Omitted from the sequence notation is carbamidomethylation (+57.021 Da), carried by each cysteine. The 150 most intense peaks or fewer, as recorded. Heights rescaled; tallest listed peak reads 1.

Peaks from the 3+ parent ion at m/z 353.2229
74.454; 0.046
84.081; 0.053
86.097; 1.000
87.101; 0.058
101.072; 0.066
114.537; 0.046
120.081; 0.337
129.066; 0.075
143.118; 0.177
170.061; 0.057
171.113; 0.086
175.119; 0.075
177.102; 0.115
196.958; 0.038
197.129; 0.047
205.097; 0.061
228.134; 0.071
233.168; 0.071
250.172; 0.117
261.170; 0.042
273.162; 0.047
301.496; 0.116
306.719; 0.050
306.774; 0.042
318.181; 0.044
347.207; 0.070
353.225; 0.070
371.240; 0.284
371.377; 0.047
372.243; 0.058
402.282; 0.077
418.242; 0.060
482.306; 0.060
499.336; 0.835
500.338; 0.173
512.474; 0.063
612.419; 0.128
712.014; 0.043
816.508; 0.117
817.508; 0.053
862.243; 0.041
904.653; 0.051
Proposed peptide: AGLGFIPVRK, likely, 70% / AGIGFIPVRK, unlikely, 30%
The I/L forms fit the peaks equally well.
Measured neutral mass: 1056.647 Da
Fragment assignments, assuming the first: 86.097 immonium L/I; 499.336 y4; 120.081 immonium F; 143.118 int(GL-CO); 500.338 y4 isotope; 612.419 y5; 816.508 y7; 250.172 y4^2+; 177.102 int(GF-CO); 171.113 int(GL); 402.282 y3; 129.066 b2; 228.134 int(GLG); 353.225 p^3+; 101.072 a2; 205.097 int(GF); 482.306 y4-NH3; 87.101 immonium L/I isotope; 84.081 immonium K-NH3; 817.508 y7 isotope; 197.129 int(PV); 318.181 int(LGF)

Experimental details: The biological material was derived from Streptomyces peucetius subsp. caesius. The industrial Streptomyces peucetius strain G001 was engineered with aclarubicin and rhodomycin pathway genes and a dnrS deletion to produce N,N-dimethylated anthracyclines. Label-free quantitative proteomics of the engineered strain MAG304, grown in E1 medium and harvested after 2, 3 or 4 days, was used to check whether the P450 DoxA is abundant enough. Proteolysis: trypsin. Mass spectrometer: Q Exactive HF. Fragmentation method: HCD.